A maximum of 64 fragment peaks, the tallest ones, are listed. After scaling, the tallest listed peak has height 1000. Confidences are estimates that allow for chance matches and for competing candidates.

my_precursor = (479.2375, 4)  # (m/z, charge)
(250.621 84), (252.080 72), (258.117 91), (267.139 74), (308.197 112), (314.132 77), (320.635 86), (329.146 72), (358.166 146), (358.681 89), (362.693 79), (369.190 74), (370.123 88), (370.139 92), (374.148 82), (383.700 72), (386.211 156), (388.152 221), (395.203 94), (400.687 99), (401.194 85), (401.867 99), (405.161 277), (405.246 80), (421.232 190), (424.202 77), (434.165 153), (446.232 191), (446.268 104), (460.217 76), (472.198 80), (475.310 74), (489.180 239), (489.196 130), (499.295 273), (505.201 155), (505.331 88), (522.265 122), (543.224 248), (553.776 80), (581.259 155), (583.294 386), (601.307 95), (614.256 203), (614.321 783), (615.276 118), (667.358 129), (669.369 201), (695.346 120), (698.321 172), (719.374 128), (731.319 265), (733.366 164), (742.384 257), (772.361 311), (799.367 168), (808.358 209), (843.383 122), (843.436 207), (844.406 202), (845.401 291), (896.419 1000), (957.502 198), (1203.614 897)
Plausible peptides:
#1 HMHHAPPPIPTDHAAER - 99%
PTMs: none | Elemental formula: C83H124N28O23S | Precursor mass error: +4.9 ppm | Share of listed intensity explained: 36% | Bonds covered: 9 of 16 | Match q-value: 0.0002 | Protein: Copper resistance protein B (CCNA_01016, A0A0H3C699) | Observed mass: 1912.921 Da
Annotated peaks: {"896.419": "y8", "1203.614": "y11", "583.294": "y5", "543.224": "b4", "388.152": "b3-H2O", "808.358": "b7", "614.256": "b5", "446.232": "y4", "698.321": "y6", "799.367": "y7", "358.166": "y3-NH3", "308.197": "internal-PPI", "405.246": "internal-PPPI", "553.776": "y10^2+", "314.132": "internal-PTD"}

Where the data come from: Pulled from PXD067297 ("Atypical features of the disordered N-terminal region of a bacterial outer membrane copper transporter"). The sample was sourced from Caulobacter vibrioides NA1000. Sample conditions: strain: NA1000; medium: PYE. Protease: trypsin. What were the spectra measured on? timsTOF Pro.